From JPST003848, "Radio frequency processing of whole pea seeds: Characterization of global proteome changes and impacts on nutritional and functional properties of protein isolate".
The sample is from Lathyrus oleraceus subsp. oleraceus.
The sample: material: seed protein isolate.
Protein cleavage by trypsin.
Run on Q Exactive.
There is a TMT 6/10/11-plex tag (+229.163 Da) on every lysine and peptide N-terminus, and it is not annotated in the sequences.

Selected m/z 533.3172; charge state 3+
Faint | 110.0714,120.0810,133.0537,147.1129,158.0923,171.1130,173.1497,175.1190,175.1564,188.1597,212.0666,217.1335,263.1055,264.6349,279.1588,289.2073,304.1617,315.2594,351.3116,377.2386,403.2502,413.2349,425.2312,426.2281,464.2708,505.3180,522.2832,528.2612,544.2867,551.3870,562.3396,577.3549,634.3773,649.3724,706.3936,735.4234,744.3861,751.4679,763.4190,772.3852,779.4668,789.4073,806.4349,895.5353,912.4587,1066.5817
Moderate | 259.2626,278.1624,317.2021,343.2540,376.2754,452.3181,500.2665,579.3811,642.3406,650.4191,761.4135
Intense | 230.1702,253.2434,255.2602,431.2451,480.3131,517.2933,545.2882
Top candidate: LHVAEIGSGEK
Certainty: high, 99%
Alternative assignments: n/a
Mods: only the fixed ones
Monoisotopic mass: 1596.9241 Da
Error: +3.5 ppm
Intensity explained: 29%
Bond coverage: 10 of 10
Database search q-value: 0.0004
Protein match: AB hydrolase-1 domain-containing protein (KIW84_057505, A0A9D4X193)
Species: Pisum sativum
Stretches of unproven order: none
Assigned peaks: {"110.0714": "immonium H", "230.1702": "cleaved tag", "315.2594": "a(1)", "343.2540": "b(1)", "376.2754": "y(1)", "452.3181": "a(2)", "480.3131": "b(2)", "505.3180": "y(2)", "551.3870": "a(3)", "562.3396": "y(3)", "579.3811": "b(3)", "649.3724": "y(4)", "650.4191": "b(4)", "706.3936": "y(5)", "751.4679": "a(5)", "779.4668": "b(5)"}